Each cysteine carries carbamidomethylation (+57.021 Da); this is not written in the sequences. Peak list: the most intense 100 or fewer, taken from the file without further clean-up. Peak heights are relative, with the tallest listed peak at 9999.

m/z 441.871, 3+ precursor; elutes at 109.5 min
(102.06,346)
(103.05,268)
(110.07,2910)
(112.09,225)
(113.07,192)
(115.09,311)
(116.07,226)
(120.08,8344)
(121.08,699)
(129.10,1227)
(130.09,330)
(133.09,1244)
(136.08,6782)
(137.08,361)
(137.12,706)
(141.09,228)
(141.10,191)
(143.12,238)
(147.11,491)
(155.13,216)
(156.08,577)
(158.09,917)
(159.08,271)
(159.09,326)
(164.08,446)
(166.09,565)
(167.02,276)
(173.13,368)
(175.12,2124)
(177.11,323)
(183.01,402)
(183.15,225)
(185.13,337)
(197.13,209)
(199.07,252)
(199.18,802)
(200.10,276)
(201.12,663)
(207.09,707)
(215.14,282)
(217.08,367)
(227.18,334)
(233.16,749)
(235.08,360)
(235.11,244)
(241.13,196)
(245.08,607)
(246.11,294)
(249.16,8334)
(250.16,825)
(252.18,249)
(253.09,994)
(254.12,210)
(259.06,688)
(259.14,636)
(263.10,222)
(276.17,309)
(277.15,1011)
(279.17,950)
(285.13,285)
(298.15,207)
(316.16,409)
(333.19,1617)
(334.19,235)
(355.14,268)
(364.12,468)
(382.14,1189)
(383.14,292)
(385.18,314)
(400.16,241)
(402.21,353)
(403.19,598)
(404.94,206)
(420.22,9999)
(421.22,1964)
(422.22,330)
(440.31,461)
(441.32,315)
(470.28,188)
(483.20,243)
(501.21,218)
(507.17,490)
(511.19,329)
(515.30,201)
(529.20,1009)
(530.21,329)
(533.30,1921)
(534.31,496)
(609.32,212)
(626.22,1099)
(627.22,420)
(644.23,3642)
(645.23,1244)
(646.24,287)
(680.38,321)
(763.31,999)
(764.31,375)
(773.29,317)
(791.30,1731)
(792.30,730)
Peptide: HN(+0.98)EFDFISGTR (high, 99%)
Formula: C58H82N16O20; Matched intensity: 61%; Backbone bonds with an ion: 9 of 10; Taxon: Homo sapiens; Precursor neutral mass: 1322.591 Da; Order taken from the database: H1-N2
Assigned peaks: 175.12 [y1] | 276.17 [y2] | 333.19 [y3] | 420.22 [y4] | 533.30 [y5] | 680.38 [y6] | 253.09 [b2] | 382.14 [b3] | 529.20 [b4] | 644.23 [b5] | 791.30 [b6] | 158.09 [y1-NH3] | 259.14 [y2-NH3] | 316.16 [y3-NH3] | 402.21 [y4-H2O] | 403.19 [y4-NH3] | 515.30 [y5-H2O] | 235.08 [b2-H2O] | 364.12 [b3-H2O] | 511.19 [b4-H2O] | 626.22 [b5-H2O] | 773.29 [b6-H2O] | 501.21 [a4] | 763.31 [a6] | 159.08 [int. GT] | 173.13 [int. IS-CO] | 201.12 [int. IS] | 217.08 [int. N(+0.98)E-CO] | 235.11 [int. FD-CO] | 245.08 [int. N(+0.98)E] | 246.11 [int. SGT] | 263.10 [int. FD] | 507.17 [int. N(+0.98)EFD] | 102.06 [imm E] | 110.07 [imm H] | 112.09 [imm R-NH3] | 120.08 [imm F] | 121.08 [imm F M+1] | 334.19 [y3 M+1] | 383.14 [b3 M+1] | 421.22 [y4 M+1] | 422.22 [y4 M+2] | 530.21 [b4 M+1] | 534.31 [y5 M+1] | 627.22 [b5-H2O M+1] | 645.23 [b5 M+1] | 646.24 [b5 M+2] | 764.31 [a6 M+1] | 792.30 [b6 M+1]

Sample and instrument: Sample origin: Homo sapiens. Experimental condition: material: breast tumour tissue (FFPE) spiked with super-SILAC mix. The proteins were cleaved with trypsin. Peptides were fragmented with HCD.